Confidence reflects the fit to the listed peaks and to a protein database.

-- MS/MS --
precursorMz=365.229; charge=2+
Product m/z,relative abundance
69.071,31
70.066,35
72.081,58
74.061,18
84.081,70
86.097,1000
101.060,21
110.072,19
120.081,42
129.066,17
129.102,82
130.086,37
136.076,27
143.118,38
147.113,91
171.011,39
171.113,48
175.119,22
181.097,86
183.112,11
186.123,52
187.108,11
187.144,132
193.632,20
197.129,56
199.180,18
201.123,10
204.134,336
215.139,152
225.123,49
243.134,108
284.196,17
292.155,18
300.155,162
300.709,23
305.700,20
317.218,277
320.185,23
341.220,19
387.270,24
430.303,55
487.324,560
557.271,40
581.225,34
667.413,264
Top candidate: (fo)-TIGIIGK
Estimated confidence: 0.85
Close rivals: T(fo)IGIIGK (0.05)
Too few site-determining ions to place the modification firmly.
Modifications: formylation on the N-terminus | Molecular formula: C33H60N8O10 | Intensity explained: 75% | Bonds covered: 6 of 6 | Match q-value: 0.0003 | Precursor neutral mass: 728.443 Da | Order not fixed by the main ion series: none
Fragment annotation, taking the likeliest candidate:
* 74.061 = imm(T)
* 84.081 = imm(K-NH3)
* 86.097 = imm(L/I)
* 129.102 = y1-H2O
* 130.086 = y1-NH3
* 143.118 = int(IG-CO)
* 147.113 = y1
* 171.113 = int(IG)
* 186.123 = y2-H2O
* 187.108 = y2-NH3
* 204.134 = y2
* 215.139 = a2
* 225.123 = b2-H2O
* 243.134 = b2
* 284.196 = int(IGI)
* 300.155 = b3
* 300.709 = y6^2+
* 317.218 = y3
* 341.220 = int(GIIG)
* 430.303 = y4
* 487.324 = y5

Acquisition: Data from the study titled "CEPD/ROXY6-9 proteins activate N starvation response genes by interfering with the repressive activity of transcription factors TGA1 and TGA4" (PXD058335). In terms of species, the sample is from Arabidopsis thaliana. Experimental condition: strain: Col-0; material: root; treatment: biotin 150 µM, 1 h; extract: streptavidin pull-down of biotinylated proteins. Enzyme used for proteolysis: trypsin. The peptides were measured on Q Exactive HF. Charge deconvolution was applied to those fragments whose charge was readable.